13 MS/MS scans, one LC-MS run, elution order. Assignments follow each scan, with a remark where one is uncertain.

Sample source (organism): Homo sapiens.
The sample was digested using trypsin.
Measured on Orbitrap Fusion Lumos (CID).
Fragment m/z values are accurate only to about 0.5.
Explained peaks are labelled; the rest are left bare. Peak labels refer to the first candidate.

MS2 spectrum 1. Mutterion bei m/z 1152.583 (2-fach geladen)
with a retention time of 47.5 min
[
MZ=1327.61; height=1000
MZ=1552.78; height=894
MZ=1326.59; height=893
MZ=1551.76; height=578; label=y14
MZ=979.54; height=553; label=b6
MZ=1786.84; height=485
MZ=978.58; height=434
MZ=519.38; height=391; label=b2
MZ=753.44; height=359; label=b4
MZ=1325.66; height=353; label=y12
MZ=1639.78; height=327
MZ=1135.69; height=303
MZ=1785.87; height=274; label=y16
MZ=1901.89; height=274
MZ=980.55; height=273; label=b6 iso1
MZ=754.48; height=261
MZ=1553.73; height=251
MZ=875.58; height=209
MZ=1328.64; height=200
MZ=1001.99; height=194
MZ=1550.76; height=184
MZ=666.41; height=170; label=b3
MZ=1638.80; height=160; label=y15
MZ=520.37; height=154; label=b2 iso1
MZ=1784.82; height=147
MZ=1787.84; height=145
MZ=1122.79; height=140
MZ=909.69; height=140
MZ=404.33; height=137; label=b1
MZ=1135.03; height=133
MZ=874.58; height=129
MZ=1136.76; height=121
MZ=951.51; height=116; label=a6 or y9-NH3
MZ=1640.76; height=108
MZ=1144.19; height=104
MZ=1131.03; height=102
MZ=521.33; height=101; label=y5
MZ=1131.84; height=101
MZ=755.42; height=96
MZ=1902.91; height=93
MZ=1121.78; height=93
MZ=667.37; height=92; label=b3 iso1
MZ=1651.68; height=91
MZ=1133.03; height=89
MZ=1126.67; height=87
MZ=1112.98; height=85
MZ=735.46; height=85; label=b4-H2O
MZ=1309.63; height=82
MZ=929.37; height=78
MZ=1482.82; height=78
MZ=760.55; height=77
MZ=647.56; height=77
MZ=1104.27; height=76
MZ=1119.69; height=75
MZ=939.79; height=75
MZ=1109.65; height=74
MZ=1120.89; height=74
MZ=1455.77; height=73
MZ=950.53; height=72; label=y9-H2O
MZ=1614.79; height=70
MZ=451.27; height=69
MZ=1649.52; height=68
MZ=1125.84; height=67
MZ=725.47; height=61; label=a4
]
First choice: (tmtpro)-VDFSPQ(deam)PPYNYAVTASSR (weak, 45%); alternatively (tmtpro)-VDFSPQPPYNYAVTASSR at M+1 (very weak, 20%); alternatively (tmtpro)-VDFSPQPPYN(deam)YAVTASSR (very weak, 5%)
Precursor neutral mass: 2303.151 Da

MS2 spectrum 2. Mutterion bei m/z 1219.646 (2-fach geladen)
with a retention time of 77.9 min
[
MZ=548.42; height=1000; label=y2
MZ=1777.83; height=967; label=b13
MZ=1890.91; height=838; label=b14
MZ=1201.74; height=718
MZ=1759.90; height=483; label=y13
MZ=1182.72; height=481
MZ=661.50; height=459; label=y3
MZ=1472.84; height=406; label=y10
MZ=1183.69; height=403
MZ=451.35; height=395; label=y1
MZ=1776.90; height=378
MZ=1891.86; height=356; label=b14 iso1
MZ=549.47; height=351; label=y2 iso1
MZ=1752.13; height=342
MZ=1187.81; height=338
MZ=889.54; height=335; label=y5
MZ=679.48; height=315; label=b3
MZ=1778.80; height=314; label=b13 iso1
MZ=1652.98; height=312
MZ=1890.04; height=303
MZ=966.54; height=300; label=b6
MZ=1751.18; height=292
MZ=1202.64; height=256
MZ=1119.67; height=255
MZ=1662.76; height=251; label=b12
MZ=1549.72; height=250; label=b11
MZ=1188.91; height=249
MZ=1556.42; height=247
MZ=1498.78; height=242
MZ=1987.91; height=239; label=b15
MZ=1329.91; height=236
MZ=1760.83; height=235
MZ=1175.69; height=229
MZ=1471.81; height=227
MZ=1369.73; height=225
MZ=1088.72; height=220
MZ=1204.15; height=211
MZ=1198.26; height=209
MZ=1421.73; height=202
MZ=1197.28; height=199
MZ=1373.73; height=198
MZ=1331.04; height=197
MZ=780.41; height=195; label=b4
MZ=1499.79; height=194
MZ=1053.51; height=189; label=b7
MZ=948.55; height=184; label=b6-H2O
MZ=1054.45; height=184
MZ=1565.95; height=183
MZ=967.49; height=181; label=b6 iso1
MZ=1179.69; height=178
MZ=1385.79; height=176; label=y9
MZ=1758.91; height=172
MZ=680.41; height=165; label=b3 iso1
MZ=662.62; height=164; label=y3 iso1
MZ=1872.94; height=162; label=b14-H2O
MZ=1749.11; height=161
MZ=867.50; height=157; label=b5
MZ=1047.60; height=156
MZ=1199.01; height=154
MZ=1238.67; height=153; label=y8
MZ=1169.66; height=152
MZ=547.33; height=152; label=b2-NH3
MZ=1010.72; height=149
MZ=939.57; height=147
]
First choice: (tmtpro)-MQDTSVSFGYQ(deam)LDLPK(tmtpro) (moderate, 80%)
Precursor neutral mass: 2437.277 Da

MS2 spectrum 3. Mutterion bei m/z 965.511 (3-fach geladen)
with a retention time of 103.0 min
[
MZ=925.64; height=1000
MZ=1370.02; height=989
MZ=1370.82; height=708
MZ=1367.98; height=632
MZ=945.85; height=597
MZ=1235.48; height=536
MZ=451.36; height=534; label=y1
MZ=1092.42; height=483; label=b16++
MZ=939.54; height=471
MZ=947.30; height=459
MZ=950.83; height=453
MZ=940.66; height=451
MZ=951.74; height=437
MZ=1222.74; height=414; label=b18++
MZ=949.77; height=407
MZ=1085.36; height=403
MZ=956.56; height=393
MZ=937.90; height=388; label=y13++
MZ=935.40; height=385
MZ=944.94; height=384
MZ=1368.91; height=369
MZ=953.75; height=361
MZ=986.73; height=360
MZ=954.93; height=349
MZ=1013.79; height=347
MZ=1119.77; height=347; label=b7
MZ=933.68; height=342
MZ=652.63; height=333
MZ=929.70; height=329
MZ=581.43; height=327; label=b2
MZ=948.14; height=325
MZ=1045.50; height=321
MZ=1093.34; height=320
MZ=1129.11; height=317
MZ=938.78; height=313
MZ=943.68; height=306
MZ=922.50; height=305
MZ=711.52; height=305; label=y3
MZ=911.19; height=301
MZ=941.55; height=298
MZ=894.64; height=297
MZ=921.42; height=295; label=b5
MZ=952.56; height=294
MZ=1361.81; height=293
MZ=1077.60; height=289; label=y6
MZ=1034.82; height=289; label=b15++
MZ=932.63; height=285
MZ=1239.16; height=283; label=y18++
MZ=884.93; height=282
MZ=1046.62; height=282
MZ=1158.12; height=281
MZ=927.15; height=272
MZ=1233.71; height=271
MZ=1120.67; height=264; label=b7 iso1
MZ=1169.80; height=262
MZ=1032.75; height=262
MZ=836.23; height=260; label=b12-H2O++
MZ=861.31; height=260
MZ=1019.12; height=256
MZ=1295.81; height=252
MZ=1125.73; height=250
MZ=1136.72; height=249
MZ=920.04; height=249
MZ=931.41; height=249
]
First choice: (tmtpro)-LYPWGVVEVEN(deam)PEHNDFLK(tmtpro) (moderate, 70%)
Precursor neutral mass: 2893.511 Da

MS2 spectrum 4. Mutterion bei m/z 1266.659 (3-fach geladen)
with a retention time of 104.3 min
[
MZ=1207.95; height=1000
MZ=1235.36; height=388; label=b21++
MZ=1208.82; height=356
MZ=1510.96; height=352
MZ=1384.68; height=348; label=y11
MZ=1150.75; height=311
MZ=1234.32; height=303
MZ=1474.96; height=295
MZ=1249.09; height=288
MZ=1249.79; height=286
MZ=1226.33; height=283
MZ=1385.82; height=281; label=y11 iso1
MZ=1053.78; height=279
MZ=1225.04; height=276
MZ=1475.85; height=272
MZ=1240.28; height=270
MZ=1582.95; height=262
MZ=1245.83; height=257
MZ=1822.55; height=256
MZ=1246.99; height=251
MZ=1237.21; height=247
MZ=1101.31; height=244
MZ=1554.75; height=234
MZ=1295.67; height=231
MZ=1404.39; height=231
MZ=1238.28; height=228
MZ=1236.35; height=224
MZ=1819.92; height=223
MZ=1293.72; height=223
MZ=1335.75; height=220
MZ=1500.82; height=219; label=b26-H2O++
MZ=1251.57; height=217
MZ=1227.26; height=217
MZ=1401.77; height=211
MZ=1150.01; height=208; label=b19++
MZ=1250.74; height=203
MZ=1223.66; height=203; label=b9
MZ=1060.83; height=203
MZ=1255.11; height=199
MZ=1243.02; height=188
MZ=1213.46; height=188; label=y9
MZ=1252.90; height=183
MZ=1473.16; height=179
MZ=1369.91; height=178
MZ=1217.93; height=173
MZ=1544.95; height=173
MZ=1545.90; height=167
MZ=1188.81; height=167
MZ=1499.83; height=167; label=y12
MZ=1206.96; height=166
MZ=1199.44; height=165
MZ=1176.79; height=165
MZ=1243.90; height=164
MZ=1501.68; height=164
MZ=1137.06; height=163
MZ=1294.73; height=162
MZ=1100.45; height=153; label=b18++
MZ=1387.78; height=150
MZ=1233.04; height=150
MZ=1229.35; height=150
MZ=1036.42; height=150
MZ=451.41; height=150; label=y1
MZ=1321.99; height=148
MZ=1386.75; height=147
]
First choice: (tmtpro)-LVSQTGPVHAPIFTMSVEVDGNSFEASGPSK(tmtpro) at M+1 (very weak, 20%); alternatively (tmtpro)-LVSQ(deam)TGPVHAPIFTMSVEVDGNSFEASGPSK(tmtpro) (very weak, 10%); alternatively (tmtpro)-LVSQTGPVHAPIFTMSVEVDGN(deam)SFEASGPSK(tmtpro) (very weak, 5%)
Precursor neutral mass: 3796.955 Da (M+1 peak)

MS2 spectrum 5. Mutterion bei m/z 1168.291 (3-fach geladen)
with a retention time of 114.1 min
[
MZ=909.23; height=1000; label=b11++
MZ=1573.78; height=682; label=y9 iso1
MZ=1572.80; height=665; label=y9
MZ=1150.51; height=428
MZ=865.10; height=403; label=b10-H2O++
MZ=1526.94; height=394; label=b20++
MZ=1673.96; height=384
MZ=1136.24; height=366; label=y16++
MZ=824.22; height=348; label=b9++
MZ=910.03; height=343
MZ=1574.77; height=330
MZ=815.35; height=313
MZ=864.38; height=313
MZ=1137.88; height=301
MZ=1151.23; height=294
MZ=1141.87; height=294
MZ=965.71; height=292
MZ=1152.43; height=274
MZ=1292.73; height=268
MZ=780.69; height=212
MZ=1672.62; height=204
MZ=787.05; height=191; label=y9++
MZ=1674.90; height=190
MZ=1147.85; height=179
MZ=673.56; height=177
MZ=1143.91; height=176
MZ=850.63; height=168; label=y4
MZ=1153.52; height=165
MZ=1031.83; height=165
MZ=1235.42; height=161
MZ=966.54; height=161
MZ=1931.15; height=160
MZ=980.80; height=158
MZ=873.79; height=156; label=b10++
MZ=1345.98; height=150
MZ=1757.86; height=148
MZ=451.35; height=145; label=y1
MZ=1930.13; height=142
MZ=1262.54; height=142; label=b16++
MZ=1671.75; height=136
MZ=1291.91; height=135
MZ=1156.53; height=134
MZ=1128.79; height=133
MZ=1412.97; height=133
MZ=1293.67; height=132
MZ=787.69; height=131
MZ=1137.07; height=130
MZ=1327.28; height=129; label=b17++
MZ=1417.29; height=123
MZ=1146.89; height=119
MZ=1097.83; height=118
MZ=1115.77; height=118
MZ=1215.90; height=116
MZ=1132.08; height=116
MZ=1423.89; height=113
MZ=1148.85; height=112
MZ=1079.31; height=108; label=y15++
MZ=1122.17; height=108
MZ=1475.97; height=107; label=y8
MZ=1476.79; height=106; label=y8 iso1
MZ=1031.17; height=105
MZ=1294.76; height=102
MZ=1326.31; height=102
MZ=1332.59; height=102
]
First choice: (tmtpro)-K(tmtpro)YSN(deam)EDTLSVALPYFWEHFDK(tmtpro) (weak, 45%); alternatively (tmtpro)-K(tmtpro)YSNEDTLSVALPYFWEHFDK(tmtpro) at M+1 (weak, 45%)
Protein's organism: Homo sapiens
Precursor neutral mass: 3501.851 Da

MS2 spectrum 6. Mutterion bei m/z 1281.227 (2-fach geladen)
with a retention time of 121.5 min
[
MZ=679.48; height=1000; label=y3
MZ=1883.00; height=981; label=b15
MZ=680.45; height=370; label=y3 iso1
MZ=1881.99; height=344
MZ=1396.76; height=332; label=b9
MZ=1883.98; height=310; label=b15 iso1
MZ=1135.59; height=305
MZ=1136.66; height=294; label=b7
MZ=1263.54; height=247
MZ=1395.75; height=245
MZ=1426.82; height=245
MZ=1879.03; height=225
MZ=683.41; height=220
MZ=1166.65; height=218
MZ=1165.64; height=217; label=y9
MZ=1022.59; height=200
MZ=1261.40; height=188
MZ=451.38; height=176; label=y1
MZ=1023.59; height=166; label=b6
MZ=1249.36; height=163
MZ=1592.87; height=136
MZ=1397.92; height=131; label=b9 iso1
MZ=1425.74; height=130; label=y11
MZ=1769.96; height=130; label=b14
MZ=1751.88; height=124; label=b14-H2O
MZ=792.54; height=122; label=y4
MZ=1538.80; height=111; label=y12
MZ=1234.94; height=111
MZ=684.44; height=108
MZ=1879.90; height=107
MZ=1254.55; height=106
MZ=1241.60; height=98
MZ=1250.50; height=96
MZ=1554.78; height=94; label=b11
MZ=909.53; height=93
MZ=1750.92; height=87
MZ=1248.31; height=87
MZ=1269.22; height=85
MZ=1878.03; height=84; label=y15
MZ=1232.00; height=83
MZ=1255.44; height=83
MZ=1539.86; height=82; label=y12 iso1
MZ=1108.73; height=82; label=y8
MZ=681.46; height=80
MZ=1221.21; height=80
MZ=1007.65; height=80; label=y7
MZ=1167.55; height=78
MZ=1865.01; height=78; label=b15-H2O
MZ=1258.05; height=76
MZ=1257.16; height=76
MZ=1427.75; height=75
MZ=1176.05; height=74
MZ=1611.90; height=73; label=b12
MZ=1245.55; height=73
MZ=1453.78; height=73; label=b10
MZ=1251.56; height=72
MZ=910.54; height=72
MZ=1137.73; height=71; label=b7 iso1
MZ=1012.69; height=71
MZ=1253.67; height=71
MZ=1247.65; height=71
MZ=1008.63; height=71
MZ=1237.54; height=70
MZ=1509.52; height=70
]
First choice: (tmtpro)-SQ(deam)YPEIIFLGTGSAIPMK(tmtpro) (weak, 55%); alternatively (tmtpro)-SQYPEIIFLGTGSAIPMK(tmtpro) at M+1 (very weak, 35%)
Protein's organism: Homo sapiens
Precursor neutral mass: 2560.439 Da

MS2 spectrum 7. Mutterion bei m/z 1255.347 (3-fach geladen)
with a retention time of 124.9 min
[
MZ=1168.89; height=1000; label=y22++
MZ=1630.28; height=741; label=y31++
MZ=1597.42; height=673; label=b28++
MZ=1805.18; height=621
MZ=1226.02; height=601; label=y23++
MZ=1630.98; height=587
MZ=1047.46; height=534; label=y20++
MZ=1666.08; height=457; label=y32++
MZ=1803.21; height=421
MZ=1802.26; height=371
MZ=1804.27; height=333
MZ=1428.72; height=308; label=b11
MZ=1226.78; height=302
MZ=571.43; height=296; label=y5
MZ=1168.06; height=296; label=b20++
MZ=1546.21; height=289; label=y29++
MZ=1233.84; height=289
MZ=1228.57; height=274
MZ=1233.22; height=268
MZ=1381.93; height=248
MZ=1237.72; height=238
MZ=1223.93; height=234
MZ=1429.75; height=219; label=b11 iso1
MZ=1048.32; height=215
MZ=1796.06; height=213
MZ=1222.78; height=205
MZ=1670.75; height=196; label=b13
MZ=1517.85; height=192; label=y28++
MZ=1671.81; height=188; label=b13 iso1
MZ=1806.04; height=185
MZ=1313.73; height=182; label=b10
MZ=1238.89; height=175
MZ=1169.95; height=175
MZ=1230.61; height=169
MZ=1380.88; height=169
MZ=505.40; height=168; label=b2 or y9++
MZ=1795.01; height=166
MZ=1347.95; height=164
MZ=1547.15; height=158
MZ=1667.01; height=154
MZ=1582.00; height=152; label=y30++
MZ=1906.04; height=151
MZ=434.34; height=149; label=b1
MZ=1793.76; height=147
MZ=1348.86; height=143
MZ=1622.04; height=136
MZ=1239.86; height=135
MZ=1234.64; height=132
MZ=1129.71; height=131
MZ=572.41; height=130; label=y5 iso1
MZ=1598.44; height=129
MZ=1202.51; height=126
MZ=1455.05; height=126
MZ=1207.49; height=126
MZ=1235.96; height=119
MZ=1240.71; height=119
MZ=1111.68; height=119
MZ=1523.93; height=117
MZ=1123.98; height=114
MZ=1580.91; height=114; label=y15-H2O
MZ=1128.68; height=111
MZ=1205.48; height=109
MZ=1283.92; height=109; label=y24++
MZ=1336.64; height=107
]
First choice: (tmtpro)-EAPAGPLEEDDLEPLTLAPAPAPRPPQ(deam)DLIGLR (weak, 60%); alternatively (tmtpro)-EAPAGPLEEDDLEPLTLAPAPAPRPPQDLIGLR at M+1 (very weak, 5%)
Precursor neutral mass: 3763.019 Da

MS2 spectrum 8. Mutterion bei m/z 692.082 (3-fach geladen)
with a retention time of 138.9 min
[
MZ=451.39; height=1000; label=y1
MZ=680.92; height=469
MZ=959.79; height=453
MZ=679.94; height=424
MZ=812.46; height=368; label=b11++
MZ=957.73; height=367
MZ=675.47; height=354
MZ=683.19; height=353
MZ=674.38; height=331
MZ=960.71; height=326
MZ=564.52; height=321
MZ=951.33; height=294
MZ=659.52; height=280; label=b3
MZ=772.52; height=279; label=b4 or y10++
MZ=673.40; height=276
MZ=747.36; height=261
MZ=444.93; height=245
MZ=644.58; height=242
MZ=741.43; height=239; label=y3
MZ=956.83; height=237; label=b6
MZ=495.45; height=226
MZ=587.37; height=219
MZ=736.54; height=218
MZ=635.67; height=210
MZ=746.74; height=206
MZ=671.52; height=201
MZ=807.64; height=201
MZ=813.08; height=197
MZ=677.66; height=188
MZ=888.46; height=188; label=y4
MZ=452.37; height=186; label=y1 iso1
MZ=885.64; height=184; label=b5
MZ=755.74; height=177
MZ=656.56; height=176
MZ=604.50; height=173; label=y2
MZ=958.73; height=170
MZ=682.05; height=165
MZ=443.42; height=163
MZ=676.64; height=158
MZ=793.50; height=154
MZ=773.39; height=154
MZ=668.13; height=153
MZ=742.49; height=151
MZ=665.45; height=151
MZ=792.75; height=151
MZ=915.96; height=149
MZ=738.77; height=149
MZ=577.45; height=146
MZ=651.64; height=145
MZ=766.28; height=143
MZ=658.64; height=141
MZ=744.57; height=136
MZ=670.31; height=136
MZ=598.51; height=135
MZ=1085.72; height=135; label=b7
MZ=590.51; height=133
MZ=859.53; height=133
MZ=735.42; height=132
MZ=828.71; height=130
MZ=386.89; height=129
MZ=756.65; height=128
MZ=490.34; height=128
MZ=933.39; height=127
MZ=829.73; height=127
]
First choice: (tmtpro)-ILQLLAETFHH(ox)K(tmtpro) (moderate, 70%)
Precursor neutral mass: 2073.224 Da

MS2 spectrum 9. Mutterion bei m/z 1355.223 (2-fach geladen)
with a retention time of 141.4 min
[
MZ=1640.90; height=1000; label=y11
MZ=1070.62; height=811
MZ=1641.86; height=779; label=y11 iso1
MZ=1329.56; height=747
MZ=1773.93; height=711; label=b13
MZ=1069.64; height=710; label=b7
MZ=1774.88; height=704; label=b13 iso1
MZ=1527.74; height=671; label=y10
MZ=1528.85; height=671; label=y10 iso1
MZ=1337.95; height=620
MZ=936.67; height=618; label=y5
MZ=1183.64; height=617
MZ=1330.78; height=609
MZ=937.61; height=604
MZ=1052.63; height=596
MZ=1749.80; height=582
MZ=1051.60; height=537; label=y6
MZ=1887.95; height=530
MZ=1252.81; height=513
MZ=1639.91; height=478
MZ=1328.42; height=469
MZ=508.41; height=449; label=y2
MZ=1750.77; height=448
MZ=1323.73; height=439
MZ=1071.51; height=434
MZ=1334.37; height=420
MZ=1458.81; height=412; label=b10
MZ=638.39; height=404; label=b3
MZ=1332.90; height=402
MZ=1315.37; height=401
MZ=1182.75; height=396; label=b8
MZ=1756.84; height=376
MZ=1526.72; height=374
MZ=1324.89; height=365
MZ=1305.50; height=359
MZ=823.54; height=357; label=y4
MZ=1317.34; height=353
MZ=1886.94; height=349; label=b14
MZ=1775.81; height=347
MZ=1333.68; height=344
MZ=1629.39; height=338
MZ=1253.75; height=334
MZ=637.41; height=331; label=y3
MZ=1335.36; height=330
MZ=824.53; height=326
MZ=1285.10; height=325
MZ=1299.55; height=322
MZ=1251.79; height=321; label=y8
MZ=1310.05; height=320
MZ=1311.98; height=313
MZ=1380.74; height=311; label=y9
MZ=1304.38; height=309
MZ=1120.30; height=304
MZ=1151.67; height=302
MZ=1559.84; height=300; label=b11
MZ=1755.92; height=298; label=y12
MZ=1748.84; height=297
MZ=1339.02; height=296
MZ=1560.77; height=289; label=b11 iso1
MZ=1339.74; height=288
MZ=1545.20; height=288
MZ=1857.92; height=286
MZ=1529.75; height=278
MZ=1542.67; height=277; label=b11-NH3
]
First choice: (tmtpro)-YGINTTDIFQ(deam)TVDLWEGK(tmtpro) (strong, 90%); alternatively (tmtpro)-YGIN(deam)TTDIFQTVDLWEGK(tmtpro) (very weak, 5%)
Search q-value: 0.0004
Protein's organism: Homo sapiens
Precursor neutral mass: 2708.431 Da

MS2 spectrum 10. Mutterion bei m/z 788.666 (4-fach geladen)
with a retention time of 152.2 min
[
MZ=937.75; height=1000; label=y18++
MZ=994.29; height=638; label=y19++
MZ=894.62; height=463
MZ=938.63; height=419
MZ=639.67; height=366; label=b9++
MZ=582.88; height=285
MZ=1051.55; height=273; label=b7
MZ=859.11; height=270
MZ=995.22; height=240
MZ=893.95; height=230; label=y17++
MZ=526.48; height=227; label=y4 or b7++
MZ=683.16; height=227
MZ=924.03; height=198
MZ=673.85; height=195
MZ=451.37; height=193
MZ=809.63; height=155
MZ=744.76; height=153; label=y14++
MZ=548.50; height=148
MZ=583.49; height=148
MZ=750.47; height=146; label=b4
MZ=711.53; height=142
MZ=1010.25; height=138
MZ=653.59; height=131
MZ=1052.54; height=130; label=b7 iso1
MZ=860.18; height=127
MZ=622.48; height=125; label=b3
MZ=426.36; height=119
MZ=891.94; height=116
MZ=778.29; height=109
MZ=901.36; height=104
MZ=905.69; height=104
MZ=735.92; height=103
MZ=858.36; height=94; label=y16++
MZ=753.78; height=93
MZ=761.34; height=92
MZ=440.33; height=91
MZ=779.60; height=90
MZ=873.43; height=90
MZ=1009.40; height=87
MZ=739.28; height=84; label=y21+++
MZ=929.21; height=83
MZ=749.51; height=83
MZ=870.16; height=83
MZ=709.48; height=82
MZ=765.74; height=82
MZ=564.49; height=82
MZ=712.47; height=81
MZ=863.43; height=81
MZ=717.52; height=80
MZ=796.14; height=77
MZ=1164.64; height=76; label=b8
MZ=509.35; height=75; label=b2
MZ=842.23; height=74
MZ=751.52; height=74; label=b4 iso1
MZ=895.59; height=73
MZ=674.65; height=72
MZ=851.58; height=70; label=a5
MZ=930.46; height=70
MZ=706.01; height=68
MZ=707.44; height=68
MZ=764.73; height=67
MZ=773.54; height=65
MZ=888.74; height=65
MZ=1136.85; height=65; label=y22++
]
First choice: (tmtpro)-GFLQEGDLISAEVQAVFSDGAVSLHTR at M+1 (very strong, 98%)
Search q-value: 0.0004
Protein's organism: Homo sapiens
Precursor neutral mass: 3150.635 Da (M+1 peak)

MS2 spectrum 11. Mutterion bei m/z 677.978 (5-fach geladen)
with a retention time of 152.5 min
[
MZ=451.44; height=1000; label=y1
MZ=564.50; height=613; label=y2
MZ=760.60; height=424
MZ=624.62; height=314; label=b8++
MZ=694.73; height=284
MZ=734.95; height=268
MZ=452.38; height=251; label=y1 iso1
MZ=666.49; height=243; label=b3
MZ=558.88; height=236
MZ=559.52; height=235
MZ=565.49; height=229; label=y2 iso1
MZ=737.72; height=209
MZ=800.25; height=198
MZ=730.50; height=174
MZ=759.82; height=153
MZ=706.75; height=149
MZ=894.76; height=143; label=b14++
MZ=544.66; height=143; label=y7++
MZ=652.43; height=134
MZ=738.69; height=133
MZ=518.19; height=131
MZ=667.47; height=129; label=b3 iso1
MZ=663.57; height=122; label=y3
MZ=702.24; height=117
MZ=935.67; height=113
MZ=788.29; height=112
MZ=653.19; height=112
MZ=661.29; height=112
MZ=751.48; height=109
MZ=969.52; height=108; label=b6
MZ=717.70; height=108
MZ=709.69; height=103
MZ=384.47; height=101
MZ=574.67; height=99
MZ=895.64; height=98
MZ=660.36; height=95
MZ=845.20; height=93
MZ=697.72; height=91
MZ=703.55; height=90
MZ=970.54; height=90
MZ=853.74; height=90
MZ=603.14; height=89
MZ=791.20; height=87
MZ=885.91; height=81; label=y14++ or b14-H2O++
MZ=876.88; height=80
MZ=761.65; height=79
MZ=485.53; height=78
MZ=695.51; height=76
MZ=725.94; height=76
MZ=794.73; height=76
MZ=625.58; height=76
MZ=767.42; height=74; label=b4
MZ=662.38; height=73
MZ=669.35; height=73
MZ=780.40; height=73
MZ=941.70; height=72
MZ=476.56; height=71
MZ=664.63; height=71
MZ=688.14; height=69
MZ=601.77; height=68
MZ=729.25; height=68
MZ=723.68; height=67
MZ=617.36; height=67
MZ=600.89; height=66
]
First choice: (tmtpro)-TFITSDFMTGIPATPGNEIPVEVVLK(tmtpro) at M+1 (weak, 60%); alternatively (tmtpro)-TFITSDFMTGIPATPGN(deam)EIPVEVVLK(tmtpro) (very weak, 30%)
Protein's organism: Homo sapiens
Precursor neutral mass: 3384.854 Da (M+1 peak)

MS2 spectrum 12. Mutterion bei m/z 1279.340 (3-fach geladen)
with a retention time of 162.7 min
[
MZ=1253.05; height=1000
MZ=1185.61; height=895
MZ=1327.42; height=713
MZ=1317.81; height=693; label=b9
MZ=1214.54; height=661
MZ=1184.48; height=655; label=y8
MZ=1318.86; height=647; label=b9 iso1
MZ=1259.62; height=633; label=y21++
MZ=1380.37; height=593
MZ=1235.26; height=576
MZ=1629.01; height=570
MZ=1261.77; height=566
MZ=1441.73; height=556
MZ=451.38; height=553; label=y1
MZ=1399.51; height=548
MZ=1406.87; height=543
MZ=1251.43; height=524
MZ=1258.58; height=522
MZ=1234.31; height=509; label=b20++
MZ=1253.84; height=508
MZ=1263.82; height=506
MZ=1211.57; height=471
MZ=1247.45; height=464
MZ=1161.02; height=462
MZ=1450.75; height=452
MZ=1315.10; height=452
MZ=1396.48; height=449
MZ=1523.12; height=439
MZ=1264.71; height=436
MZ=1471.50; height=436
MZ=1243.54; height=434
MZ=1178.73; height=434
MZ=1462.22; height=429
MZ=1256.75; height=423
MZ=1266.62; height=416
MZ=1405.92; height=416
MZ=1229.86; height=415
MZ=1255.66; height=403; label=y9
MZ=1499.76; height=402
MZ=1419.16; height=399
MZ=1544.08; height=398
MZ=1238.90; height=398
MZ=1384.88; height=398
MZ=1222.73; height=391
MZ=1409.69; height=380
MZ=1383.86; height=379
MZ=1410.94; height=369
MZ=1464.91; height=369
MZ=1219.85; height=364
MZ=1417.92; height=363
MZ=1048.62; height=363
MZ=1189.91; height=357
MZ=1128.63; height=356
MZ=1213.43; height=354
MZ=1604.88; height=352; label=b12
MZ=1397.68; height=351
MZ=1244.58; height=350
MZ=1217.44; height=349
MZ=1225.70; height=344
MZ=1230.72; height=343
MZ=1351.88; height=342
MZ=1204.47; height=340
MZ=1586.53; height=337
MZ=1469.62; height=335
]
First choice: (tmtpro)-LNLQSVTEQSSLDDFLATAELAGTEFVAEK(tmtpro) at M+1 (weak, 45%)
Precursor neutral mass: 3834.998 Da (M+1 peak)

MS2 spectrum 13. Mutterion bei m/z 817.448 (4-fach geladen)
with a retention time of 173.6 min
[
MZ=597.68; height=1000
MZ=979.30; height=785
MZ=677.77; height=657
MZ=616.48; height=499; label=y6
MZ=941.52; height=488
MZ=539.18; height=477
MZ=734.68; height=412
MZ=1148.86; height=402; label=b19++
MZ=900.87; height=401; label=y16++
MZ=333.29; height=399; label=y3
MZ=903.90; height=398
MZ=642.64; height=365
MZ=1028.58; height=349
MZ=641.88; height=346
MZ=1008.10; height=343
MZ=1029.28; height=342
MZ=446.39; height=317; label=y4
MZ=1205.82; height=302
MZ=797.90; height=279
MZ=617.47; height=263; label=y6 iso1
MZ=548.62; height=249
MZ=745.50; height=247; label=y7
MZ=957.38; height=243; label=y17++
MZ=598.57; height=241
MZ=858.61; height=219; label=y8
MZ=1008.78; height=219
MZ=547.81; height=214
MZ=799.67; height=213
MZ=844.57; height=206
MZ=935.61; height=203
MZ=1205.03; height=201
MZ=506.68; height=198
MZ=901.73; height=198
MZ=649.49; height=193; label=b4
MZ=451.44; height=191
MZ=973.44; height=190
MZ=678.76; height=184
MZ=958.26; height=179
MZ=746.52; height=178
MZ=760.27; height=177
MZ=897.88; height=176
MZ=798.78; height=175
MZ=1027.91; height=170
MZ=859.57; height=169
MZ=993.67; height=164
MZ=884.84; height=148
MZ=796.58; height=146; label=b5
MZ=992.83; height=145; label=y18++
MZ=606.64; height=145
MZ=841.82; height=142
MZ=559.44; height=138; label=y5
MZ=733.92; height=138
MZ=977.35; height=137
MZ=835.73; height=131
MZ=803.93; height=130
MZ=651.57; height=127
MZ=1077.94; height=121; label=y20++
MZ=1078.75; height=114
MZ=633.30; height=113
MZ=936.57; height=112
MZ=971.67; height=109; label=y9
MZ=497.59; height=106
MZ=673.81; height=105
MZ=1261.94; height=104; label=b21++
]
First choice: (tmtpro)-MAAAFN(deam)TTVAALEDELTQLILEGLISAR (weak, 40%); alternatively (tmtpro)-MAAAFNTTVAALEDELTQLILEGLISAR at M+1 (very weak, 30%); alternatively (tmtpro)-MAAAFNTTVAALEDELTQ(deam)LILEGLISAR (very weak, 15%)
Protein's organism: Homo sapiens
Precursor neutral mass: 3265.763 Da